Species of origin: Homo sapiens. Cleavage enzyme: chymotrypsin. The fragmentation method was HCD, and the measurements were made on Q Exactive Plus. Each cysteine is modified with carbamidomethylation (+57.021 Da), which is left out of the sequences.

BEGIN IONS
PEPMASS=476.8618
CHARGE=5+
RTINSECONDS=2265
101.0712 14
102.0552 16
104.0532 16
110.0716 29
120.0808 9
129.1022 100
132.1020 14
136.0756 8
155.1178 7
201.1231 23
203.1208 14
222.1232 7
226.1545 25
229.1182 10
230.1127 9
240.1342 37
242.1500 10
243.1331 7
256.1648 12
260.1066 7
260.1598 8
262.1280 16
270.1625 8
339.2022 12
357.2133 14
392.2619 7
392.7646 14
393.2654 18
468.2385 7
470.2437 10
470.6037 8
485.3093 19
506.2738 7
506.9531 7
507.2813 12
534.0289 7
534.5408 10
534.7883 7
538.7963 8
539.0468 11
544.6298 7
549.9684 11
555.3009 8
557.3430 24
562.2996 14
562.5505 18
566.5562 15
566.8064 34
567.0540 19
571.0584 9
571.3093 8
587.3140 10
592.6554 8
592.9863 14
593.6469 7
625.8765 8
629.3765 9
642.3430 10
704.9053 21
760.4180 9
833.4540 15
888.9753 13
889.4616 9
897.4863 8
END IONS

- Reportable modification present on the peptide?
  No, nothing to report.

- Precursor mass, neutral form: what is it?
  2379.273 Da. Working: subtract the proton mass 1.00728 from the m/z, then multiply by 5.

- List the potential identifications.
  VEKVMQEQGTHPKFQKPKQL (99%)

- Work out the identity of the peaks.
  101.0712 -> Imm-Q, 102.0552 -> Imm-E, 104.0532 -> Imm-M, 110.0716 -> Imm-H, 120.0808 -> Imm-F, 132.1020 -> y1, 201.1231 -> a2, 229.1182 -> b2, 242.1500 -> y2-H2O, 243.1331 -> y2-NH3, 260.1598 -> y2, 339.2022 -> b3-H2O, 357.2133 -> b3, 485.3093 -> y4, 557.3430 -> y9^2, 587.3140 -> b5, 625.8765 -> y10^2, 629.3765 -> internal PKFQK, 642.3430 -> y16^3, 704.9053 -> y12^2, 760.4180 -> y13-NH3^2, 833.4540 -> y14^2, 888.9753 -> y15-NH3^2, 897.4863 -> y15^2

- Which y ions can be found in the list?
  y1, y2, y4, y9, y10, y12, y14, y15 and y16.